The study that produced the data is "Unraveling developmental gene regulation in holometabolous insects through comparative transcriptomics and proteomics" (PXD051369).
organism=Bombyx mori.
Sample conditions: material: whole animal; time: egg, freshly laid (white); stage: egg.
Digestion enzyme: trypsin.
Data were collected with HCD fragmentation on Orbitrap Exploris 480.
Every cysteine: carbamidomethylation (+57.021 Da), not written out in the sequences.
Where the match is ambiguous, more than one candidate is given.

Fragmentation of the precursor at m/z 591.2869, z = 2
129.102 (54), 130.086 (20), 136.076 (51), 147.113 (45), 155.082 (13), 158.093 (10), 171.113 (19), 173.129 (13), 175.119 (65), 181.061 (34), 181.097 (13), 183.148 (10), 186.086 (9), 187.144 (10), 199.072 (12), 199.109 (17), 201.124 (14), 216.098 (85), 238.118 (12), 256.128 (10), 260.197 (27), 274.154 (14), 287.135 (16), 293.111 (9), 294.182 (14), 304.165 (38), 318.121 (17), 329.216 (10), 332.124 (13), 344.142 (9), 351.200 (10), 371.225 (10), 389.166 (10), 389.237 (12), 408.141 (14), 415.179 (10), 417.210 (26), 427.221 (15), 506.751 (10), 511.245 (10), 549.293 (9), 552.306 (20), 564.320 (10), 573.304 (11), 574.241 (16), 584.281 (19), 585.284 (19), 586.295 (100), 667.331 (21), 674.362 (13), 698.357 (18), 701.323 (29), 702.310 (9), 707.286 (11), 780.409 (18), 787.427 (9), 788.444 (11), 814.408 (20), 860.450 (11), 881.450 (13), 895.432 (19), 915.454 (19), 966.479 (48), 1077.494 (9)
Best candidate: SQADIDYELK
Chance of being right: 99%
Theoretical neutral mass: 1180.5612 Da; Intensity explained: 36%; Bond coverage: 8 of 9; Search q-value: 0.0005; Neutral mass: 1180.559 Da; Residues the ladder does not order: S1-Q2
Interpreted peaks: 216.098 (b2+), 129.102 (y1-H2O+), 136.076 (Y immonium), 966.479 (y8+), 147.113 (y1+), 260.197 (y2+), 667.331 (y5+), 552.306 (y4+), 130.086 (y1-NH3+), 780.409 (y6+), 287.135 (b3+), 408.141 (int. DYE), 199.072 (b2-NH3+), 389.237 (y3+), 371.225 (y3-H2O+), 415.179 (int. ADID)
Further peaks fit a co-eluting peptide: LGPTLDPANER (2+, m/z 591.81): 171.113 (b2+), 175.119 (y1+), 586.295 (y5+), 701.323 (y6+), 814.408 (y7+), 915.454 (y8+)